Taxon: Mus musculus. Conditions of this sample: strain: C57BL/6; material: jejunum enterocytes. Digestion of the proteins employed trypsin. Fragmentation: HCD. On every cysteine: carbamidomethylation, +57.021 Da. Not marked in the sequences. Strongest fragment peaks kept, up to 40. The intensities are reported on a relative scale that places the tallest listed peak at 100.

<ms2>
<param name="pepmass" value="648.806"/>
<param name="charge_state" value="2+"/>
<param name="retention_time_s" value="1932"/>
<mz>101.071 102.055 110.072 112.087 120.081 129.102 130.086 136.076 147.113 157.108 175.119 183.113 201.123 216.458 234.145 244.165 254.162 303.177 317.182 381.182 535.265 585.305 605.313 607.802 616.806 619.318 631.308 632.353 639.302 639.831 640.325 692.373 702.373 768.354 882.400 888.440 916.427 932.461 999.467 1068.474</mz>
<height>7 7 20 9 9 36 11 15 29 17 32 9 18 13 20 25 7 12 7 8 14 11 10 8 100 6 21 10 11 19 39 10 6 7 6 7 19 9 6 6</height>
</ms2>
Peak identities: 147.11 = y1; 234.15 = y2; 381.18 = y3; 254.16 = b2; 916.43 = b7; 129.10 = y1-H2O; 130.09 = y1-NH3; 317.18 = y3-CH4SO; 882.40 = y7-CH4SO; 999.47 = b8-CH4SO; 888.44 = a7; 616.81 = p-CH4SO²⁺; 102.06 = imm. E; 112.09 = imm. R-NH3; 136.08 = imm. Y
Candidate sequences:
#1 RPPWSYEM[+15.9949]SK (0.90)
Modifications: oxidation on M8; Molecular formula: C58H85N15O17S; Calculated mass: 1295.5969 Da; Intensity explained: 45%; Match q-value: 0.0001; Protein: Guanine nucleotide-binding protein-like 1 (Gnl1, P36916); Species: Mus musculus; Order not fixed by the main ion series: R1-P2, P3-E7